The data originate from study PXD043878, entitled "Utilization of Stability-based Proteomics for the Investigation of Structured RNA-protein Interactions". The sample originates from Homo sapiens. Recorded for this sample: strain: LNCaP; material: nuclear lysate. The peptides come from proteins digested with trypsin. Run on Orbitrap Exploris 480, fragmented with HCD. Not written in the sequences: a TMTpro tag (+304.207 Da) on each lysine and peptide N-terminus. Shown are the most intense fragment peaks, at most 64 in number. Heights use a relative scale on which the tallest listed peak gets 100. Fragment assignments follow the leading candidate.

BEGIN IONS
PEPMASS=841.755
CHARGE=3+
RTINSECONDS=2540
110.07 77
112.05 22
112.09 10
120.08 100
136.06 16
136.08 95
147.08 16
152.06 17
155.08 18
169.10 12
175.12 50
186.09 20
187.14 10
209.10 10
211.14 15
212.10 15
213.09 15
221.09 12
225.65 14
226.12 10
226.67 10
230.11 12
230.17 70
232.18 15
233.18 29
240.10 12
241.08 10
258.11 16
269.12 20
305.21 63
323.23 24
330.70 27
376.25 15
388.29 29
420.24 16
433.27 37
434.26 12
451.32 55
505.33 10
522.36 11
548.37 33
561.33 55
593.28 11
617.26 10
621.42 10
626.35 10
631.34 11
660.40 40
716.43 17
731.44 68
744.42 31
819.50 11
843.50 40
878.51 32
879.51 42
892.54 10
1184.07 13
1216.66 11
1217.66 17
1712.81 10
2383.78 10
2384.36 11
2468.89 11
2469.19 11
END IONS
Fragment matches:
147.08: y1 +Q
433.27: b1 +Q
561.33: b2 +Q
660.40: b3 +V
731.44: b4 +A
878.51: b5 +F
258.11: y2-H2O
110.07: Imm-H
120.08: Imm-F
136.08: Imm-Y
305.21: intact tag
Sequence: QQVAFYGQTLGQAQAHSQEQ
Conf.: 90%
Next best: nothing close
Calculated monoisotopic mass: 2522.2475 Da; Intensity explained: 38%; Backbone bonds with an ion: 6 of 19; Source protein: Far upstream element-binding protein 3 (FUBP3, Q96I24); Position in protein: 553-572; Organism: Homo sapiens; Precursor neutral mass: 2522.243 Da; Residues whose order the peaks leave open: Y6-E19